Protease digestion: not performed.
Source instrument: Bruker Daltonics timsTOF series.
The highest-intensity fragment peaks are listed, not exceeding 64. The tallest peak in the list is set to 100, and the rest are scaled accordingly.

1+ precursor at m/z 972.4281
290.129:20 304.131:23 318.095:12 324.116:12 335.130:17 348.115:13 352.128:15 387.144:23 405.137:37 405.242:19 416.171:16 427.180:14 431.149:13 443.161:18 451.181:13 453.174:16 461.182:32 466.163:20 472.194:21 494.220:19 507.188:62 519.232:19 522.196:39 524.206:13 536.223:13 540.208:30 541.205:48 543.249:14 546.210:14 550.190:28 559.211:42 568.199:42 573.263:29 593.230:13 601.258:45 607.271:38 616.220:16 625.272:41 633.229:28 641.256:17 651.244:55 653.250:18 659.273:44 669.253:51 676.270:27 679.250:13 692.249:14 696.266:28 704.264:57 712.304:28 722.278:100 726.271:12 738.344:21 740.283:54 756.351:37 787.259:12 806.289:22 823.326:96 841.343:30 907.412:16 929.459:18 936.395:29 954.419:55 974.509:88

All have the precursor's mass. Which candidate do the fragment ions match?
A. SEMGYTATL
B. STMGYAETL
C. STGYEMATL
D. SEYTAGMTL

SEMGYTATL, option A. Number of matched b and y ions: 8 for A, 3 for B, 3 for C and 3 for D.

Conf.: 99%
Labelled peaks:
348.115,b(3)
352.128,internal MGY
387.144,b(4)-H2O
405.137,b(4)
405.242,y(4)
453.174,internal MGYT
540.208,a(5)
550.190,b(5)-H2O
568.199,b(5)
641.256,a(6)
651.244,b(6)-H2O
669.253,b(6)
722.278,b(7)-H2O
738.344,y(7)-H2O
740.283,b(7)
756.351,y(7)
823.326,b(8)-H2O
841.343,b(8)
954.419,prec-H2O